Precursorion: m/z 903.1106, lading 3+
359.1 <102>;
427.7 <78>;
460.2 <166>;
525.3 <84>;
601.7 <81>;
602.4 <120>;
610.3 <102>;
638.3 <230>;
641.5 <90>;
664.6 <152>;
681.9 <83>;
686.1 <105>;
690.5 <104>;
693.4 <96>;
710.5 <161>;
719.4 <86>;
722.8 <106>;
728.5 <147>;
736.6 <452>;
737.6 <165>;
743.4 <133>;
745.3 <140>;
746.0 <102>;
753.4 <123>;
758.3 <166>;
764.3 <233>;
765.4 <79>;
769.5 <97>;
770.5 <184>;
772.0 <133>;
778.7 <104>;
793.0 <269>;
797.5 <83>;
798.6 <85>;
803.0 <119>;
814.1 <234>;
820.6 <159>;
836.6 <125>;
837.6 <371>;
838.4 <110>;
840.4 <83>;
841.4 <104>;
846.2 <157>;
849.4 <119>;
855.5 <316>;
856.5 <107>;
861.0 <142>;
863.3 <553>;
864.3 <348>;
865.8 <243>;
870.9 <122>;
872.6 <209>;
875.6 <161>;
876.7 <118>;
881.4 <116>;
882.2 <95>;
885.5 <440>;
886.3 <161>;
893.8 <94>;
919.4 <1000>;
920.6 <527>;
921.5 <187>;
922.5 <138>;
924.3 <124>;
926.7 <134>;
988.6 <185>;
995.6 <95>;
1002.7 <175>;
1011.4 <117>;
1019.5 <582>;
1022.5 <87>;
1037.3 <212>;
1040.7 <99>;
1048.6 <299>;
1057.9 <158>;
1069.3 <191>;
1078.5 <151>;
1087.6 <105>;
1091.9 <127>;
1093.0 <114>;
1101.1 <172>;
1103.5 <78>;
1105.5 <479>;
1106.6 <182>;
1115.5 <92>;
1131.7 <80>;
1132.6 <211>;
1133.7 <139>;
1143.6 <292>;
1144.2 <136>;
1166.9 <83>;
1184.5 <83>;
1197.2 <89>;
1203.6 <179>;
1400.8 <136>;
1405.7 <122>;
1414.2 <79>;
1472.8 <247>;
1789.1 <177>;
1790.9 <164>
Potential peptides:
* MVEM(ox)GEAVGVIAAQSIGEPGTQLTM(ox)R, tentative
* M(ox)VEMGEAVGVIAAQSIGEPGTQLTM(ox)R, tentative
Neutral mass: 2706.310 Da
Identified fragments (best match):
736.6: b15-H2O^2
745.3: b15^2
764.3: b7
793.0: b16-H2O^2
863.3: b8
864.3: b8 13C
919.4: y8
920.6: y8 13C
1019.5: b10
1022.5: b21^2
1048.6: y9
1087.6: y10-H2O
1101.1: y22^2
1105.5: y10
1106.6: y10 13C
1132.6: b11
1133.7: b11 13C
1203.6: b12
1789.1: b18

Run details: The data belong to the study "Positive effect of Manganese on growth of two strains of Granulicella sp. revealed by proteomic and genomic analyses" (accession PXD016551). The sample was sourced from Granulicella sp. Sample details: strain: 5B5; genome: CP046444; material: cells (cytosolic protein extract); time: day 4 of growth; medium: PSYL5 medium. Digestion of the proteins employed trypsin. The instrument was LTQ Orbitrap Velos, and the fragmentation method was CID. Fragment masses are of low resolution, good to about 0.5 m/z.